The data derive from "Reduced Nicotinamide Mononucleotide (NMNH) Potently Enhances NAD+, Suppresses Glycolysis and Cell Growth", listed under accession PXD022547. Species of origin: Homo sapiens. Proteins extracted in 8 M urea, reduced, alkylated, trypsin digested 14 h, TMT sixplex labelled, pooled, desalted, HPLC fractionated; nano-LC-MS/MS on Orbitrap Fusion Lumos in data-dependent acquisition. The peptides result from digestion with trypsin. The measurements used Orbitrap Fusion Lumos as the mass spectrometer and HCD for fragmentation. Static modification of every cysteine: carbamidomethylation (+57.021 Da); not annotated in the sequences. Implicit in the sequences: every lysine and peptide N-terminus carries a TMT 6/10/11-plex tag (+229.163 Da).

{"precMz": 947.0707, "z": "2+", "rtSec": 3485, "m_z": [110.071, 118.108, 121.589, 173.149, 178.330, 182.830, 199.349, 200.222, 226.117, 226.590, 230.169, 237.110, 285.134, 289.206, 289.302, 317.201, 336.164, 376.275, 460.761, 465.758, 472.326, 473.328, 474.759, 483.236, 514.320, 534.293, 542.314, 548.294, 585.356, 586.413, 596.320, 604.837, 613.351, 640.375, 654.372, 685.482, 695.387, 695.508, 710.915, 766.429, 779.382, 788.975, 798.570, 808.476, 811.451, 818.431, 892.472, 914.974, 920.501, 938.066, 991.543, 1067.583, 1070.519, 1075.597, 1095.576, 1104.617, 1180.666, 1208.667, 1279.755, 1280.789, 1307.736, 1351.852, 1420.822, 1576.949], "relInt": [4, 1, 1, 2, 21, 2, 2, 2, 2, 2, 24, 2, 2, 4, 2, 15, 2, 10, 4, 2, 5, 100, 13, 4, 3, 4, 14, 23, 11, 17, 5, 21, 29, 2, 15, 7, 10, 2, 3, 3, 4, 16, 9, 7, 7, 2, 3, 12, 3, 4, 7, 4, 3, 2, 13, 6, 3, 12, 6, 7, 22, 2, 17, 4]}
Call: SPQAPTHFLVIPK 0.99
PTMs: only the fixed ones | Chemical formula: C84[13C]8H147N19[15N]2O21 | Theoretical neutral mass: 1892.1289 Da | Precursor mass error: -1.1 ppm | Explained intensity: 80% | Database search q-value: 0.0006 | Protein: Adenosine 5'-monophosphoramidase HINT1 (HINT1, P49773) | Protein positions: 45-57 | Organism: Homo sapiens | Termini: one end was not made by the enzyme | Order not fixed by the main ion series: P2-Q3, P5-T6
Assigned peaks: 110.071 (Imm-H) | 226.117 (PQ internal) | 230.169 (tag ion) | 285.134 (HF internal) | 289.206 (a1) | 317.201 (b1) | 376.275 (y1) | 465.758 (b7-H2O 2+) | 473.328 (y2) | 474.759 (b7 2+) | 483.236 (PTHF internal) | 514.320 (a3) | 542.314 (b3) | 548.294 (b8 2+) | 585.356 (a4) | 586.413 (y3) | 596.320 (b4-NH3) | 604.837 (b9 2+) | 613.351 (b4) | 654.372 (b10 2+) | 685.482 (y4) | 695.387 (PTHFLV internal) | 710.915 (b11 2+) | 788.975 (y12 2+) | 798.570 (y5) | 811.451 (b6) | 938.066 (parent-H2O 2+) | 1067.583 (a8) | 1095.576 (b8) | 1180.666 (a9) | 1208.667 (b9) | 1280.789 (y9) | 1307.736 (b10) | 1351.852 (y10) | 1420.822 (b11) | 1576.949 (y12)